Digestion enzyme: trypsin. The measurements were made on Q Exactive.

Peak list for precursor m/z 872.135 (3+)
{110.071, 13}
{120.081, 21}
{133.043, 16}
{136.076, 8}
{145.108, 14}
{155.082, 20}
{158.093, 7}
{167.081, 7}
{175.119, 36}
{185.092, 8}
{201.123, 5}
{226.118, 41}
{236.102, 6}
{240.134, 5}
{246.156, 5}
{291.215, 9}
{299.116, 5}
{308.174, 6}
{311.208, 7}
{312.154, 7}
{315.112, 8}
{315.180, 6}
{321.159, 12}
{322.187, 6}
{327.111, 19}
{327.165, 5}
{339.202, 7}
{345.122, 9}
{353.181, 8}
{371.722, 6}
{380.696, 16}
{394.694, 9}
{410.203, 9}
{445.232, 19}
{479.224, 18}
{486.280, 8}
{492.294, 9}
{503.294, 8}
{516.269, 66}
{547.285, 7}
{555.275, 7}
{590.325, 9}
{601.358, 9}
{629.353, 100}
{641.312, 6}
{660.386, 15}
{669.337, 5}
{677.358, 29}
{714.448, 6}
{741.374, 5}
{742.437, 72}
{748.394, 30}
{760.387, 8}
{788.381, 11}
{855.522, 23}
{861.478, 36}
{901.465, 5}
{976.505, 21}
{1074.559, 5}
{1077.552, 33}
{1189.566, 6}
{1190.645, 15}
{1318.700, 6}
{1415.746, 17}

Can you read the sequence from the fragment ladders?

Precursor record: m/z 872.135 | charge 3+ | neutral mass 2613.383 Da.

y series (read from the C-terminus; start 19.018, water plus a proton):
y1 175.119: +156.101 = R
y2 246.156: +71.037 = A
y 503.294: +257.138 = perhaps R + T (order unknown)
y 590.325: +87.031 = S
y 677.358: +87.033 = S
y 748.394: +71.036 = A
y 861.478: +113.084 = L/I
y 976.505: +115.027 = D
y 1077.552: +101.047 = T
y 1190.645: +113.093 = L/I
y 1318.700: +128.055 = perhaps Q, or A + G (order unknown)
y 1415.746: +97.046 = P
Last y -> MH+ (whole peptide): 1198.64 = a gap that this step does not resolve

Reading from the N-terminal end, the b series starts at a proton (1.007):
b1 308.174: +307.167 = Y with the terminal +144.10
b2 445.232: +137.058 = H
b3 516.269: +71.037 = A
b4 629.353: +113.084 = L/I
b5 742.437: +113.084 = L/I
b6 855.522: +113.085 = L/I

b 855.522 plus y 1415.746 differs from the neutral mass plus two protons by 344.13 = a gap that this step does not resolve

Combined: (itraq4)-YHALLL[344.13 Da]P[128.055 Da]LTDLASS[257.138 Da]AR. These steps give only the mass of each gap. Any L could be I.

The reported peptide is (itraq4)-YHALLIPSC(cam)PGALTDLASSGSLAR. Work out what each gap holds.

- PSC(cam): calculated 344.115, observed 344.13
- GA: calculated 128.059, observed 128.055
- GSL: calculated 257.138, observed 257.138
Whole peptide: calculated 2613.371 Da, measured 2613.383.

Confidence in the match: firm
Explained peaks:
| m/z | ion |
|---|---|
| 175.119 | y1 |
| 246.156 | y2 |
| 503.294 | y5 |
| 590.325 | y6 |
| 677.358 | y7 |
| 748.394 | y8 |
| 861.478 | y9 |
| 976.505 | y10 |
| 1077.552 | y11 |
| 1190.645 | y12 |
| 1318.700 | y14 |
| 1415.746 | y15 |
| 308.174 | b1 |
| 445.232 | b2 |
| 516.269 | b3 |
| 629.353 | b4 |
| 315.180 | b4++ |
| 742.437 | b5 |
| 371.722 | b5++ |
| 855.522 | b6 |
| 158.093 | y1-NH3 |
| 601.358 | a4 |
| 155.082 | internal PG |
| 167.081 | internal PS-H2O |
| 185.092 | internal PS |
| 201.123 | internal SL |
| 226.118 | internal PGA |
| 315.112 | internal C(cam)PG |
| 322.187 | internal HAL |
| 327.111 | internal PSC(cam)-H2O |
| 339.202 | internal PGAL |
| 345.122 | internal PSC(cam) |
| 555.275 | internal PGALTD |
| 110.071 | imm(H) |
| 133.043 | imm(C(cam)) |
| 136.076 | imm(Y) |
| 145.108 | intact tag |